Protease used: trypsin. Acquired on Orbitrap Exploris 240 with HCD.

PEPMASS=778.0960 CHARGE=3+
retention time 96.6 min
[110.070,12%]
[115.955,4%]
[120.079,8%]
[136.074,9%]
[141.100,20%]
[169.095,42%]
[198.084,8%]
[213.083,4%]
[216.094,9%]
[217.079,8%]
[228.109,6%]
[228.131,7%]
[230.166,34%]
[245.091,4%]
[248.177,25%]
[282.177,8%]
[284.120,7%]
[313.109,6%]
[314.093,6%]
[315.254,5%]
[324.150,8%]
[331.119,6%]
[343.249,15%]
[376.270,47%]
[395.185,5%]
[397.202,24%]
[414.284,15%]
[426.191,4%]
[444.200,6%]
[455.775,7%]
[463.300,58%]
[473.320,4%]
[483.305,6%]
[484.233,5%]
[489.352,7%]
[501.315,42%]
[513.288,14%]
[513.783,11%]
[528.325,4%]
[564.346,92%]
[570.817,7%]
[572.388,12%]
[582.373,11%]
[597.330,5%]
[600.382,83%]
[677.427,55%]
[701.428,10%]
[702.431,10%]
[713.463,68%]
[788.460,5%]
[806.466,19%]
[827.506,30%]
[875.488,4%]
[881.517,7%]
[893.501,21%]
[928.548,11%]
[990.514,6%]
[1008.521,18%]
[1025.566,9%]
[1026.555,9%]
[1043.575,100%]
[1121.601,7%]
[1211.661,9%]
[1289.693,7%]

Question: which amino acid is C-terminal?
Lysine [K].

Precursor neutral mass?
2331.266 Da, i.e. (m/z − 1.00728) × 3.

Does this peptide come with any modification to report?
Yes, specifically a TMT 6/10/11-plex tag on the N-terminus and a TMT 6/10/11-plex tag on K18.

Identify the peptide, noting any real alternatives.
[TMT6plex]-LASVLNTDPALDSELTSK[TMT6plex]
ID confidence: 0.99

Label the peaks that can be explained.
1043.575 is b8, 564.346 is y3, 600.382 is b4, 713.463 is b5, 463.300 is y2, 677.427 is y4, 376.270 is y1, 501.315 is b3, 169.095 is int(PA), 230.166 is cleaved tag, 827.506 is b6, 397.202 is int(DPAL), 893.501 is y6, 141.100 is int(PA-CO), 806.466 is y5, 1008.521 is y7, 343.249 is b1, 414.284 is b2, 572.388 is a4, 582.373 is b4-H2O, 928.548 is b7, 1211.661 is b10, 216.094 is int(NT), 1026.555 is b8-NH3, 1025.566 is b8-H2O, 282.177 is int(PAL), 198.084 is int(NT-H2O), 217.079 is int(TD), 284.120 is int(DPA), 1289.693 is y10, 228.131 is int(LN), 1121.601 is y8, 313.109 is int(NTD-H2O), 990.514 is y7-H2O, 331.119 is int(NTD), 483.305 is b3-H2O, 444.200 is int(LNTD), 484.233 is int(PALDS), 315.254 is a1, 788.460 is y5-H2O, 213.083 is int(DP), 473.320 is a3, 875.488 is y6-H2O